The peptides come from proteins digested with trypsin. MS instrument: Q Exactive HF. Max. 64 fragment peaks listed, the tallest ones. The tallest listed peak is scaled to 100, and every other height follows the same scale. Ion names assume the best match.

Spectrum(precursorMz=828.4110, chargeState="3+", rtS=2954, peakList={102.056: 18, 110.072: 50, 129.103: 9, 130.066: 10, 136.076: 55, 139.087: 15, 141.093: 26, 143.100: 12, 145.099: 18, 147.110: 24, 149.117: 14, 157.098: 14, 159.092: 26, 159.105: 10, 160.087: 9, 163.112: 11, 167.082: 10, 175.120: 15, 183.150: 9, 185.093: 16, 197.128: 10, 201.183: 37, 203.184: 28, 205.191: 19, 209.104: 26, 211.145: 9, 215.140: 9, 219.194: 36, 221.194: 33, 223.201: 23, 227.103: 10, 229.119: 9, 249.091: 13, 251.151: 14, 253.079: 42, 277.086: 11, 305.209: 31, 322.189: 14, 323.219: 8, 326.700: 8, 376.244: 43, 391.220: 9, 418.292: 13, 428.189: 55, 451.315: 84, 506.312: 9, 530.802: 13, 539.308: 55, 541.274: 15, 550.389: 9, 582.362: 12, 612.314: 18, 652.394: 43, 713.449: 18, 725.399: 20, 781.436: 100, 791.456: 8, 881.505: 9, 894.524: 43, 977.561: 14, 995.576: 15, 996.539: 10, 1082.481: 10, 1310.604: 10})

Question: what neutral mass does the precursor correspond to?
(m/z − 1.00728) × 3 = 2482.211 Da.

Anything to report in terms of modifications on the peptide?
Yes, this peptide has an iTRAQ 8-plex tag on the N-terminus and oxidation on M8.

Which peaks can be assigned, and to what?
428.189: y4
541.274: y5 +I
612.314: y6 +A
725.399: y7 +L
376.244: b1 +[+304.2054]-A
539.308: b2 +Y
652.394: b3 +I
781.436: b4 +E
894.524: b5 +I
995.576: b6 +T
977.561: b6-H2O
322.189: internal AIH
102.056: imm. E
110.072: imm. H
136.076: imm. Y

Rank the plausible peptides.
[+304.2054]-AYIEITTM[+15.9949]EDDGVLAIHANS - near certain